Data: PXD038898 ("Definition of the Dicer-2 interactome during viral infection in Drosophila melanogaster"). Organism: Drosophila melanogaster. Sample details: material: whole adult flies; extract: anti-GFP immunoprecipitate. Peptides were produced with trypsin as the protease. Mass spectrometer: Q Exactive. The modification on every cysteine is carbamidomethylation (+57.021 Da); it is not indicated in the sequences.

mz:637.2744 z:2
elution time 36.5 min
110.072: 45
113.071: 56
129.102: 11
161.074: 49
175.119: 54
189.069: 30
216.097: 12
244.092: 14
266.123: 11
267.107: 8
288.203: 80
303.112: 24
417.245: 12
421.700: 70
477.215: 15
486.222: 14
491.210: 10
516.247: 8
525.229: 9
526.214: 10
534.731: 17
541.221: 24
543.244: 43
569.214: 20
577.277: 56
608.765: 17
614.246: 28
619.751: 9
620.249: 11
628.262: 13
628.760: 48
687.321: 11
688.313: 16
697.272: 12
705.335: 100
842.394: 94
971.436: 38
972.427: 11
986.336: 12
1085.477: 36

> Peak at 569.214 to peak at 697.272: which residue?
The gap is 128.058, which matches glutamine (Q), residue mass 128.059.

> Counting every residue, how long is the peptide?
10 residues long.

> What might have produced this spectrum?
* GMNEHQCELR, 99%

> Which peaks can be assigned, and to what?
  175.12 y1
  288.20 y2
  417.25 y3
  577.28 y4
  705.34 y5
  842.39 y6
  421.70 y6²⁺
  971.44 y7
  486.22 y7²⁺
  1085.48 y8
  543.24 y8²⁺
  608.77 y9²⁺
  189.07 b2
  303.11 b3
  569.21 b5
  697.27 b6
  986.34 b8
  687.32 y5-H2O
  688.31 y5-NH3
  477.22 y7-H2O²⁺
  534.73 y8-NH3²⁺
  161.07 a2
  541.22 a5
  628.26 precursor-H2O²⁺
  628.76 precursor-NH3²⁺
  216.10 internal-NE-CO
  244.09 internal-NE
  266.12 internal-HQ
  267.11 internal-EH
  110.07 immonium H